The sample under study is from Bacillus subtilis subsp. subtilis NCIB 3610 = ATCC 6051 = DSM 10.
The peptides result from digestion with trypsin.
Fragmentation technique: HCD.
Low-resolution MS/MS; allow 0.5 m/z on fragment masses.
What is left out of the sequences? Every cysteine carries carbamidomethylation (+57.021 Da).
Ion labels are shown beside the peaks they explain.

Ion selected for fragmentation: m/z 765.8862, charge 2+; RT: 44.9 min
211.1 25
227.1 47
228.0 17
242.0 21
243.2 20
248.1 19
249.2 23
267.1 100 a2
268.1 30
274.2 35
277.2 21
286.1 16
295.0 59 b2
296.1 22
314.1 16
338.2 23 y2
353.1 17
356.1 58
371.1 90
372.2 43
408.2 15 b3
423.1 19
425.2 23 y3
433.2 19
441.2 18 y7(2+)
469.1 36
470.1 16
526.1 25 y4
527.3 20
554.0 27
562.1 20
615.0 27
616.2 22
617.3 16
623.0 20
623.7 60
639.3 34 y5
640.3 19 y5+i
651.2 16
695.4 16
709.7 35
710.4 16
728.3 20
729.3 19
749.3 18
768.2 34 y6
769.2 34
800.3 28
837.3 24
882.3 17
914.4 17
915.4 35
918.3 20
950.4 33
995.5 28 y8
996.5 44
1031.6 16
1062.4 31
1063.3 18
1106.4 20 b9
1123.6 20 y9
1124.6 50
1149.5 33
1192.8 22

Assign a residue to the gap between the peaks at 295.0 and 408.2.
The spacing comes out at 113.2. That corresponds to leucine or isoleucine (L/I), residue mass 113.1.

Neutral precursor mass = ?
It is 1529.758 Da, since (m/z − 1.00728) × 2 gives that value.

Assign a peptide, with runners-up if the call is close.
MYIQNLELTSYR, 0.99

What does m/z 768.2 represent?
The ion observed at m/z 768.2 is y6. It represents the last 6 residues (ELTSYR), charge 1+.

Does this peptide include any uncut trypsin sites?
It has none.